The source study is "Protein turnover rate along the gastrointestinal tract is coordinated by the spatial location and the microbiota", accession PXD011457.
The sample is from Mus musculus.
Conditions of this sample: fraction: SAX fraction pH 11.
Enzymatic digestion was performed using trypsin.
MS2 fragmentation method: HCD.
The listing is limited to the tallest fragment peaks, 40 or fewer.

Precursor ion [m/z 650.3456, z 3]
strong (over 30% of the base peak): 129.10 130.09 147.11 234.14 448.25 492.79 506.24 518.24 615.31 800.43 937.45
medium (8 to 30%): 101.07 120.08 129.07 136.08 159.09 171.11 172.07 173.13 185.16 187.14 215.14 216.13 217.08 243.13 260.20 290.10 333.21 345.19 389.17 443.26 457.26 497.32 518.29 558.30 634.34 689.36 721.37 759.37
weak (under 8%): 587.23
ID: IETRDGKLVSESSDVVSK
Confidence: very strong
Formula: C81H141N23O32 | Theoretical neutral mass: 1948.0113 Da | Precursor mass error: +1.9 ppm | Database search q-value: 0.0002 | Species: Mus musculus | Neutral mass: 1948.015 Da | Stretches of unproven order: I1-E2, T3-D5, G6-K7, S10-E11, S13-D14
Annotated peaks: 129.10 = y1-H2O, 130.09 = y1-NH3, 147.11 = y1, 215.14 = a2, 216.13 = y2-H2O, 217.08 = internal SE, 234.14 = y2, 243.13 = b2, 290.10 = internal SSD, 333.21 = y3, 389.17 = internal SSDV, 448.25 = b8-H2O++, 457.26 = b8++, 615.31 = b5, 634.34 = y6, 721.37 = y7, 759.37 = b14++, 800.43 = b7, 937.45 = y9